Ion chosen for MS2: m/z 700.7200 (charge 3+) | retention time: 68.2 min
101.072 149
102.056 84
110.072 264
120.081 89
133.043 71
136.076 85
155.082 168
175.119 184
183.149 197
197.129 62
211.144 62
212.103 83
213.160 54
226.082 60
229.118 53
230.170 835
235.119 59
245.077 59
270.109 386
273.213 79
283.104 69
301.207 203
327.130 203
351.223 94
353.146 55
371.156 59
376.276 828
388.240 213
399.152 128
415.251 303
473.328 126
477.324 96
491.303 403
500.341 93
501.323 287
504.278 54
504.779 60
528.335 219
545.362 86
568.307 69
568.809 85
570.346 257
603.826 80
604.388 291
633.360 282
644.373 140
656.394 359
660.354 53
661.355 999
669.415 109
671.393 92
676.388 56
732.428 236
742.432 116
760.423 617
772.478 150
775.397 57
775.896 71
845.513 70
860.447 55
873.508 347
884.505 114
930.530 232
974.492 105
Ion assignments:
y1: 376.276
y2: 491.303
y3: 604.388
y4^2: 351.223
y5: 772.478
b1: 301.207
b2: 388.240
b3: 501.323
b4: 661.355
b5: 760.423
b6: 873.508
b7: 930.530
a1: 273.213
a3: 473.328
a4: 633.360
a5: 732.428
a6: 845.513
int GP: 155.082
int PL-CO: 183.149
int PL: 211.144
int GPG: 212.103
int VL: 213.160
int LD: 229.118
int DE: 245.077
int PGD: 270.109
int GPGD: 327.130
int PGDE: 399.152
immonium E: 102.056
immonium C(cam): 133.043
intact tag: 230.170
Possible identities:
  [+229.1629]-ASLC[+57.0215]VLGPGDEAPLDK[+229.1629] (confident)
Modifications: a TMT 6/10/11-plex tag on the N-terminus, carbamidomethylation on C4 and a TMT 6/10/11-plex tag on K16
Monoisotopic mass: 2099.1338 Da
Mass error: +2.1 ppm
From protein: Dysferlin (Dysf, Q9ESD7)
Protein positions: 341-356
Organism: Mus musculus
Neutral mass: 2099.138 Da
Residues the ladder does not order: P8-E11

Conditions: Sample origin: Mus musculus. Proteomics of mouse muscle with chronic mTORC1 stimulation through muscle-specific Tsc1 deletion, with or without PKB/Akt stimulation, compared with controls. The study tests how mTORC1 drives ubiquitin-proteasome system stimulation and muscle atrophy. Sample conditions: material: skeletal muscle. The protease used was trypsin. Run on Q Exactive HF.